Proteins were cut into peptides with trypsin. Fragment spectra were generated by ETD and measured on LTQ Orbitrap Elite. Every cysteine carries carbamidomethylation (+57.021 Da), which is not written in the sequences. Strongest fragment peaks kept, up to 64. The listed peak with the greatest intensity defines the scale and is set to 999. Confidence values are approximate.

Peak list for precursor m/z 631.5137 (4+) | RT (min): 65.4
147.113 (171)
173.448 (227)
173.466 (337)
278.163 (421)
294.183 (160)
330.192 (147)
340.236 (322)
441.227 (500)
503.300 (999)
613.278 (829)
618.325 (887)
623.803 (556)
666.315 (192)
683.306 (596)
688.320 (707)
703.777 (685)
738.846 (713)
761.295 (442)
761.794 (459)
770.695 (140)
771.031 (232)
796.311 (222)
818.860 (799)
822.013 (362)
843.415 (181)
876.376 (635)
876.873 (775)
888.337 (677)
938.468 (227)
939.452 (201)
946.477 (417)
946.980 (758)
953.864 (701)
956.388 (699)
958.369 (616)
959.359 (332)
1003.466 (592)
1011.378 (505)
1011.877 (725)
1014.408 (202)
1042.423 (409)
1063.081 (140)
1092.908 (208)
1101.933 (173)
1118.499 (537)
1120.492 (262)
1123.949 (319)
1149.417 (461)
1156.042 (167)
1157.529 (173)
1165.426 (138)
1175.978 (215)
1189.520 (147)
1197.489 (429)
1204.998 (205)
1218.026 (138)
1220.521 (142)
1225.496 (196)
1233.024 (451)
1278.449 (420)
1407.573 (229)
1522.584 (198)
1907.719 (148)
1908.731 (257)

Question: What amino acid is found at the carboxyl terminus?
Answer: K, that is, lysine.

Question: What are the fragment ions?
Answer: 147.113 (y1 +K), 294.183 (y2 +F), 278.163 (z2 +FK), 441.227 (z3 +Y), 613.278 (z5 +DG), 888.337 (z7 +DC), 1149.417 (z9 +TC), 1278.449 (z10 +E), 703.777 (z11^2 +K), 761.295 (z12^2 +D), 953.864 (z15^2 +QPC), 1011.378 (z16^2 +D), 1092.908 (z17^2 +Y), 340.236 (c3 +KPP), 503.300 (c4 +Y), 618.325 (c5 +D), 1003.466 (c8 +QPC), 1118.499 (c9 +D), 623.803 (c10^2 +K), 688.320 (c11^2 +E), 738.846 (c12^2 +T), 818.860 (c13^2 +C), 876.376 (c14^2 +D), 956.388 (c15^2 +C), 1042.423 (c17^2 +DG), 1123.949 (c18^2 +Y), 1197.489 (c19^2 +F), 1522.584 (z12+H), 761.794 (z12^2+i), 876.873 (c14^2+i), 1011.877 (z16^2+i)

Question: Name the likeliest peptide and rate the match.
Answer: {"KPPYDQPCDKETCDCDGYFK": "99%"}

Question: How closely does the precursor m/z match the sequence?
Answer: The calculated value is m/z 631.5120, and the resulting error is +2.7 ppm.